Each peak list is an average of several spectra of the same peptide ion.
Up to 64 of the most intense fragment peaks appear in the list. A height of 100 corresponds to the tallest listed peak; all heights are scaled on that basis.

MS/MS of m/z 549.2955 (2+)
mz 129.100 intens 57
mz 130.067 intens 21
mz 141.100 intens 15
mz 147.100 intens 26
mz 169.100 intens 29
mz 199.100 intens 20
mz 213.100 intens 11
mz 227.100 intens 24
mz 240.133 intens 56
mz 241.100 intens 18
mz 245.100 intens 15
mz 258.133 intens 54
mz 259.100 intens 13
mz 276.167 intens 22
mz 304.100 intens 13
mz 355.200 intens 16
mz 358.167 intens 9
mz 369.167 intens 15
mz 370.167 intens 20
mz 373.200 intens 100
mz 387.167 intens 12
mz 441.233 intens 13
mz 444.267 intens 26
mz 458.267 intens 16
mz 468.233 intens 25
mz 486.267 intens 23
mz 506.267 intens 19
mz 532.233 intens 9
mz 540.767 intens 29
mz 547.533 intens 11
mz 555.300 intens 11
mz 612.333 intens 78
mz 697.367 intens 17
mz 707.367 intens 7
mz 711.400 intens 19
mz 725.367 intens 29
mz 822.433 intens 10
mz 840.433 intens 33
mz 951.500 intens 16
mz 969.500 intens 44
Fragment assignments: 373.200 = y3 +PEK | 612.333 = y6 +PAA | 711.400 = y7 +V | 840.433 = y8 +E | 969.500 = y9 +E | 486.267 = b4 | 725.367 = b7 +PAA | 822.433 = b8 +P | 951.500 = b9 +E | 129.100 = y1-H2O | 355.200 = y3-H2O | 240.133 = b2-H2O | 369.167 = b3-H2O | 370.167 = b3-NH3 | 468.233 = b4-H2O | 707.367 = b7-H2O | 540.767 = precursor-NH3^2 | 141.100 = internal-PA-CO | 169.100 = internal-PA | 227.100 = internal-PE
ID: KEEVPAAPEK
Probability: 0.99
PTMs: none
Formula: C48H80N12O17
Matched intensity: 64%
Cleavages seen: 7 of 9
Protein match: Neurofilament heavy polypeptide (Nefh, P16884)
Protein positions: 993-1002
Stretches of unproven order: P5-A7

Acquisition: Taxon: Rattus norvegicus. Fragmentation: CID.